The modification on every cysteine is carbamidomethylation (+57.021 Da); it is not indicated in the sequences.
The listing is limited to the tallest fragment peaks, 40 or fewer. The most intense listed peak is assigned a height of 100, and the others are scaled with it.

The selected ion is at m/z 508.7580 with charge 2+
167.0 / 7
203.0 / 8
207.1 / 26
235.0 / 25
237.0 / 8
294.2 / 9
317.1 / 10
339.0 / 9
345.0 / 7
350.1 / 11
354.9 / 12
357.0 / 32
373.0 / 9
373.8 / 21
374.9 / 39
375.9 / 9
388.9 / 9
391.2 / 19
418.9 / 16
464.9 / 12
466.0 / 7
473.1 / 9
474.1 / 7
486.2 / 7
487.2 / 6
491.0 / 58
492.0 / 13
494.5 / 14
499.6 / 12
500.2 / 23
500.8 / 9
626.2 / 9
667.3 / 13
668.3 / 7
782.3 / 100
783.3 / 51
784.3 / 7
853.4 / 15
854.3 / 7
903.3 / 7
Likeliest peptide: YADYLPFK
Reliability: almost certain
PTMs: none; Monoisotopic mass: 1015.5015 Da; Precursor mass error: -0.0 ppm; Explained intensity: 46%; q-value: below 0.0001; Source protein: tRNA modification GTPase MnmE (mnmE, Q8XB41); Residues: 45-52; Species: Escherichia coli; Observed mass: 1015.501 Da; Residues the ladder does not order: Y4-L5, F7-K8
Fragment annotation: y2 +FK (294.2), y3 +P (391.2), y5 +YL (667.3), y6 +D (782.3), y7 +A (853.4), b2 +YA (235.0), b3 +D (350.1), b5 +YL (626.2), y4-H2O (486.2), a2 (207.1), precursor-H2O²⁺ (499.6), y5+i (668.3), y6+i (783.3), y7+i (854.3)

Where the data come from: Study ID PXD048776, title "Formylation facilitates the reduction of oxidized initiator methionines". Sample from Escherichia coli. Sample details: method: C18 nanoLC, Orbitrap Fusion Lumos, positive mode, DDA CID. Protein cleavage by trypsin. Spectra were acquired by CID fragmentation. Fragments were measured at unit resolution, so match them within 0.5 m/z.